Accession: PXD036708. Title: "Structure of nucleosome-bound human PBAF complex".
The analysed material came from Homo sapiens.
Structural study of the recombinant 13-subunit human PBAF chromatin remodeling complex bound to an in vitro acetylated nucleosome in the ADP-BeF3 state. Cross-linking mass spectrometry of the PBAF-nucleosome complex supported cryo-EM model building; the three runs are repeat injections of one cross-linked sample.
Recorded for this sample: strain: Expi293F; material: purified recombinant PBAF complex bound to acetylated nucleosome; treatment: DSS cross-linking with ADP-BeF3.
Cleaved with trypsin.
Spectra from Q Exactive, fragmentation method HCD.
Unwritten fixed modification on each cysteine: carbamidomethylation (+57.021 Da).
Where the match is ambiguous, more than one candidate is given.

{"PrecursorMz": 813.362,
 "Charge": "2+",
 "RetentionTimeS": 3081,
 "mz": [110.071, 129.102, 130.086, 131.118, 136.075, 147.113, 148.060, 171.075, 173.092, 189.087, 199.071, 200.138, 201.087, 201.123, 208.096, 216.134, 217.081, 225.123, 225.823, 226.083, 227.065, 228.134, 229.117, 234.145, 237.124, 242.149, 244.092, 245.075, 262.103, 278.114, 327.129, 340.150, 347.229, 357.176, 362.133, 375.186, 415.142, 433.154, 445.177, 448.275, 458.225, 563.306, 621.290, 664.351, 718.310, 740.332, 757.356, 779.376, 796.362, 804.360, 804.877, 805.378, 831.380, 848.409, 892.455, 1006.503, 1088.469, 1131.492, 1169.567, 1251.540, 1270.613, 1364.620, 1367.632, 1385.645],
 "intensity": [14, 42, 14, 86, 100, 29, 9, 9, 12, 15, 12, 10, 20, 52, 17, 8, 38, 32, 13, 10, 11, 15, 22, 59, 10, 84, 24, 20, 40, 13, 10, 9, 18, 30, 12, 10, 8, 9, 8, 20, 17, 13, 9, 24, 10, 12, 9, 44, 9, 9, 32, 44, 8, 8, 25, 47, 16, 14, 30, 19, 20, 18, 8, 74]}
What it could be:
- DLTDEEKQEYLNE | confident
Modifications: none; Elemental formula: C68H104N16O30; Cleavages seen: 6 of 12; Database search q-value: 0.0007; Peptide ends: one end was not made by the enzyme; Order taken from the database: D1-L2, T3-K7, Q8-E9
Ions assigned: 136.075 (imm Y) | 148.060 (y1) | 201.123 (a2) | 229.117 (b2) | 244.092 (y2-18) | 245.075 (y2-17) | 262.103 (y2) | 357.176 (y3-18) | 375.186 (y3) | 804.360 (precursor-18(2+)) | 831.380 (b7) | 1088.469 (b9) | 1251.540 (b10) | 1364.620 (b11)